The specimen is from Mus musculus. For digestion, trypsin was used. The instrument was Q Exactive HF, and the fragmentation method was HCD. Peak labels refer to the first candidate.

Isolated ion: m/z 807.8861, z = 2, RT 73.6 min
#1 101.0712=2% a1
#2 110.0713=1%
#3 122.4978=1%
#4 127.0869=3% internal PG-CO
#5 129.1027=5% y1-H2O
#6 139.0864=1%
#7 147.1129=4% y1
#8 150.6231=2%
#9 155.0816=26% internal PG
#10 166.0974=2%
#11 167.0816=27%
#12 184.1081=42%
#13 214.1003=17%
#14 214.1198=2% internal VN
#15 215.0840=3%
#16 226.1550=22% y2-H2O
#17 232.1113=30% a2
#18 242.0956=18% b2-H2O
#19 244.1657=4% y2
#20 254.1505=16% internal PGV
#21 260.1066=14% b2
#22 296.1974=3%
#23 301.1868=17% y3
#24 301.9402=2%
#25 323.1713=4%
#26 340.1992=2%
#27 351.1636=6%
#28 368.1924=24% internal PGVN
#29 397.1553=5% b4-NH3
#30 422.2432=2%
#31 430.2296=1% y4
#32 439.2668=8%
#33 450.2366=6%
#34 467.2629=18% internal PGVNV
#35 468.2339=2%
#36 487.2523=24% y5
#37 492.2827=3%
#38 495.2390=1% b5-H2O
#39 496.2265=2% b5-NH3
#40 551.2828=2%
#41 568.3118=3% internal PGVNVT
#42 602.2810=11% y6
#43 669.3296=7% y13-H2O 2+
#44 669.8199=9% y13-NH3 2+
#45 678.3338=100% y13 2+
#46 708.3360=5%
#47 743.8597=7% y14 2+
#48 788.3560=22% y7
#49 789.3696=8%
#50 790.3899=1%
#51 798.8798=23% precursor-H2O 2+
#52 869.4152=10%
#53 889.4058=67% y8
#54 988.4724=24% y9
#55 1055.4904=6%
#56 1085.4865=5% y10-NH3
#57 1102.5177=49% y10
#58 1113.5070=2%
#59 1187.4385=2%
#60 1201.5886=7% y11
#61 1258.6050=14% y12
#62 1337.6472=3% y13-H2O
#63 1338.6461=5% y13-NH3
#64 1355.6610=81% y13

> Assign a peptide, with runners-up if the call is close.
QMPGVNVTWDGEGPK, almost certain

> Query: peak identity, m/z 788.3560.
m/z: 788.3560 | Ion: y7 | Description: the last 7 residues (WDGEGPK), charge 1+

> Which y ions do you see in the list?
y1, y2, y3, y4, y5, y6, y7, y8, y9, y10, y11, y12, y13 and y14.